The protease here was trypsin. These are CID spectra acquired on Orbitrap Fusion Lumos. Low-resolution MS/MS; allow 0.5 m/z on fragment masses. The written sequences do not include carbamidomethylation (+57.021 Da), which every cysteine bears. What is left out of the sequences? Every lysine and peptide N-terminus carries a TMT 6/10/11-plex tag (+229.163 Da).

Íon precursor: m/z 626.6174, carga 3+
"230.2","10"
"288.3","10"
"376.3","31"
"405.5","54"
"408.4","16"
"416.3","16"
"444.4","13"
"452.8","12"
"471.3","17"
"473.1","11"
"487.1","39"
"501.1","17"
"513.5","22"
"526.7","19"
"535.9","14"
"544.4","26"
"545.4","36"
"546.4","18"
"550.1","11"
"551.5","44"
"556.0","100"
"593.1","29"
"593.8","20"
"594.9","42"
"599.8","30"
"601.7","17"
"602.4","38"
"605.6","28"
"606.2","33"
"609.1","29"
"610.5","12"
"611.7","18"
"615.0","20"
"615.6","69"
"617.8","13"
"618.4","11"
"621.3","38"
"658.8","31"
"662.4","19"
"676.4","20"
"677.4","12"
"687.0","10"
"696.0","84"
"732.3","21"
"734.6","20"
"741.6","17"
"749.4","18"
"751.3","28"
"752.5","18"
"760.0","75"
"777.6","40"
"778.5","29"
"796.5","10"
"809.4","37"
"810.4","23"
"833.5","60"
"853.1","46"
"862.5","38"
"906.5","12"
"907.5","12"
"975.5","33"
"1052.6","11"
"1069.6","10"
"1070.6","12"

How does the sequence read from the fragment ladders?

For precursor m/z 626.6174 and charge 3+: neutral mass 1876.830 Da.

y ladder as read from the C-terminus, with water plus a proton (19.018) as the base:
y2 288.3: +269.3 = possibly L/I + R
y3 416.3: +128.0 = Q
y4 545.4: +129.1 = E
y5 676.4: +131.0 = M
y6 777.6: +101.2 = T
y7 906.5: +128.9 = E
y8 1069.6: +163.1 = Y
How far from the last y ion to MH+? 808.2 = residues left unassigned

Start at 1.007 (a proton) and follow the b series from the N-terminus:
b(n) 605.6: +604.6 = residues left unassigned
b(n) 662.4: +56.8 = G
b(n) 809.4: +147.0 = maybe F, or M(+15.99)

From these steps alone: {604.6}G{147.0}YETMEQ{269.3}.

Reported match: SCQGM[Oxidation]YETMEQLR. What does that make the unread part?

- [TMT6plex]-SC[Carbamidomethyl]Q: calculated 604.284, observed 604.6
- M[Oxidation]: calculated 147.035, observed 147.0
- LR: calculated 269.185, observed 269.3
Whole peptide: calculated 1876.832 Da, measured 1876.830.

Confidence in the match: secure
Interpreted peaks: 288.3 -> y2, 416.3 -> y3, 487.1 -> b6 2+, 545.4 -> y4, 551.5 -> b7 2+, 601.7 -> b8 2+, 605.6 -> b3, 609.1 -> y9 2+, 662.4 -> b4, 676.4 -> y5, 777.6 -> y6, 809.4 -> b5, 810.4 -> b5 M+1, 906.5 -> y7, 1069.6 -> y8